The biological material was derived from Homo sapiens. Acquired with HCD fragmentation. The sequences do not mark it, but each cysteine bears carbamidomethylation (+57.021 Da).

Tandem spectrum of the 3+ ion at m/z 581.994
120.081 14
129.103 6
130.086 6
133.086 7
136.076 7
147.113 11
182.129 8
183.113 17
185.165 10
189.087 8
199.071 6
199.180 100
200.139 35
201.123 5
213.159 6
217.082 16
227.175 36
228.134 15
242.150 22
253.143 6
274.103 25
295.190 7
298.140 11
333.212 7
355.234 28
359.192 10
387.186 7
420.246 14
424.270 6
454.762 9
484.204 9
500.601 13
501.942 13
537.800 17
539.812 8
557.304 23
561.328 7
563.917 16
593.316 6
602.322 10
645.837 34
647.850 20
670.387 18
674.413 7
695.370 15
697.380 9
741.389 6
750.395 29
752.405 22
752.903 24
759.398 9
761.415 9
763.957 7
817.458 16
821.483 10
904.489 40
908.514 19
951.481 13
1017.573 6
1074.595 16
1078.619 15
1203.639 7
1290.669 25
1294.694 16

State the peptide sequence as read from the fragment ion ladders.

A precursor at m/z 581.994 with charge 3+ means a neutral mass of 1742.960 Da.

y fragments, read from the C-terminus, starting with one water and one proton (19.018):
y1 147.113: +128.095 = K
y? 333.212: +186.099 = a gap that may be W, or S + V (this step gives no order)
y? 420.246: +87.034 = S
y? 557.304: +137.058 = H
y? 817.458: +260.154 = a gap that may be F + L/I (this step gives no order)
y? 904.489: +87.031 = S
y? 1017.573: +113.084 = L/I
y? 1203.639: +186.066 = a gap that may be W, or A + D, or E + G (this step gives no order)
y? 1290.669: +87.030 = S
Taking the last y ion from MH+ leaves 453.30 = an unassigned stretch

b series read N-terminus first; origin at a proton (1.007):
b2 227.175: +226.168 = tentatively L/I + L/I
b3 355.234: +128.059 = Q

Joining the ladders at b 355.234 and y 1290.669: 99.07 = V

Result: [226.168]QVS[186.066]LS[260.154]HS[186.099]K, incomplete where a mass is shown. Read L as L or I.

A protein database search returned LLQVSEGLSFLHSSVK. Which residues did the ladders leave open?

Gap 226.168 -> LL (226.168)
Gap 186.066 -> EG (186.064)
Gap 260.154 -> FL (260.152)
Gap 186.099 -> SV (186.100)
The peptide's calculated mass is 1742.957 Da.

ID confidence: very high
Identified fragments: 147.113 is y1 | 333.212 is y3 | 420.246 is y4 | 557.304 is y5 | 817.458 is y7 | 904.489 is y8 | 1017.573 is y9 | 537.800 is y10 2+ | 1203.639 is y11 | 602.322 is y11 2+ | 1290.669 is y12 | 645.837 is y12 2+ | 695.370 is y13 2+ | 759.398 is y14 2+ | 227.175 is b2 | 355.234 is b3 | 129.103 is y1-H2O | 130.086 is y1-NH3 | 593.316 is y11-H2O 2+ | 750.395 is y14-H2O 2+ | 697.380 is b13-H2O 2+ | 741.389 is b14-NH3 2+ | 199.180 is a2 | 183.113 is internal LS-H2O | 189.087 is internal SE-CO | 199.071 is internal SE-H2O | 200.139 is internal QV-CO | 201.123 is internal LS | 217.082 is internal SE | 228.134 is internal QV | 242.150 is internal LQ | 274.103 is internal SEG | 387.186 is internal SEGL | 120.081 is immonium F